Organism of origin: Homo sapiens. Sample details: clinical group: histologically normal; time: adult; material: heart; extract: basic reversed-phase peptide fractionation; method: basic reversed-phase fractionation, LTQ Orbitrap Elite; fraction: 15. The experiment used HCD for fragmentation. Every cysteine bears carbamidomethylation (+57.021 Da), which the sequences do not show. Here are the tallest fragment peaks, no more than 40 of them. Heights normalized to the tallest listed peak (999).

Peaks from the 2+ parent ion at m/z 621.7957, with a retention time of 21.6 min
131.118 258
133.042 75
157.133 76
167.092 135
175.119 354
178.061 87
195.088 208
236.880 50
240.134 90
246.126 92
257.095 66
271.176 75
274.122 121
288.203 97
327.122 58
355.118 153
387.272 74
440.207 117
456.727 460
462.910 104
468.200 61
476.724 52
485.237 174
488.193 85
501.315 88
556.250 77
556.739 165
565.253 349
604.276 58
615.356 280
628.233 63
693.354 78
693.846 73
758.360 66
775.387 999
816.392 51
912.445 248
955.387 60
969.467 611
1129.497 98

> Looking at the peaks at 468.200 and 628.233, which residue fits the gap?
For a gap of 160.033, the match is cysteine (C) with carbamidomethylation, with residue mass 160.031.

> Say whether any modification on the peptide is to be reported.
No, nothing to report.

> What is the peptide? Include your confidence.
LCGHCNNVIR - 99%

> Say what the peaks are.
133.042 imm. C(cam); 167.092 int GH-CO; 175.119 y1; 195.088 int GH; 246.126 a2; 271.176 y2-NH3; 274.122 b2; 288.203 y2; 355.118 int CGH; 387.272 y3; 440.207 a4; 456.727 y7^2; 468.200 b4; 476.724 y8-NH3^2; 485.237 y8^2; 488.193 int CNNV; 501.315 y4; 556.739 y9-NH3^2; 565.253 y9^2; 615.356 y5; 628.233 b5; 758.360 y6-NH3; 775.387 y6; 912.445 y7; 955.387 b8; 969.467 y8; 1129.497 y9